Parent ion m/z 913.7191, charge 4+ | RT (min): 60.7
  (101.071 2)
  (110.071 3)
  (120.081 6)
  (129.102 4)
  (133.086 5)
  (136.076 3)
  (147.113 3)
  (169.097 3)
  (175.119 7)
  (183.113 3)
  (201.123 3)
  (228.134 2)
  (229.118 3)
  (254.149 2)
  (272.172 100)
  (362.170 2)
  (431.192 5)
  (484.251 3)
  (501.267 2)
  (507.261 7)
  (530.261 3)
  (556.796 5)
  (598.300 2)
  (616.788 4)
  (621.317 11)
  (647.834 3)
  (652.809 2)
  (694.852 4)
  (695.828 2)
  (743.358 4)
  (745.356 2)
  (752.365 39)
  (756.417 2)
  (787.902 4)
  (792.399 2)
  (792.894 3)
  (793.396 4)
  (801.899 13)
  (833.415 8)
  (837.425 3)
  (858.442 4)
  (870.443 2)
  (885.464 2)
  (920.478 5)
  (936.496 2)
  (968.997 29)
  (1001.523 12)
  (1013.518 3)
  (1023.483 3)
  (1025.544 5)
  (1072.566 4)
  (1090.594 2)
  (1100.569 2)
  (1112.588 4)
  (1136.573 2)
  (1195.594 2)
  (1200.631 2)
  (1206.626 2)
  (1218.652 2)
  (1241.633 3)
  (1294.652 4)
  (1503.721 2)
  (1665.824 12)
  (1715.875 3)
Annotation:
y1 +R 175.119
y2 +P 272.172
y4 +PD 484.251
y10 1100.569
y12 +GH 1294.652
y12++ 647.834
y17++ 920.478
y18++ +P 968.997
y19++ +L 1025.544
b2 +LS 201.123
b7 756.417
b9 +QE 1013.518
b9++ 507.261
b10 +V 1112.588
b10++ 556.796
b11 +E 1241.633
b11++ 621.317
b12++ +F 694.852
b13 +D 1503.721
b13++ 752.365
b14++ +V 801.899
b15 +L 1715.875
b15++ 858.442
b2-H2O 183.113
b3-H2O 254.149
b13-H2O++ 743.358
b14-H2O++ 792.894
internal AP 169.097
internal EV 229.118
internal FDV 362.170
internal PAFD 431.192
internal PAFDV 530.261
immonium Q 101.071
immonium H 110.071
immonium F 120.081
b14-H2O++ 13C 793.396
Candidate sequences:
#1 LSAPHLHQEVEFDVLPAFDVLGHVNTSSKPDPR - fairly high
Chemical formula: C164H251N45O50
Theoretical neutral mass: 3650.8481 Da
Precursor error: -0.2 ppm
Bonds covered: 15 of 32
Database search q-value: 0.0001
From protein: 2'-5'-oligoadenylate synthase 1A (Oas1a, P11928)
Protein positions: 137-169
Neutral mass: 3650.847 Da

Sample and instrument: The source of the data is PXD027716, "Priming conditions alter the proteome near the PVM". The sample originates from Mus musculus. Enzyme used for proteolysis: trypsin. Instrument and fragmentation method: Q Exactive HF, HCD.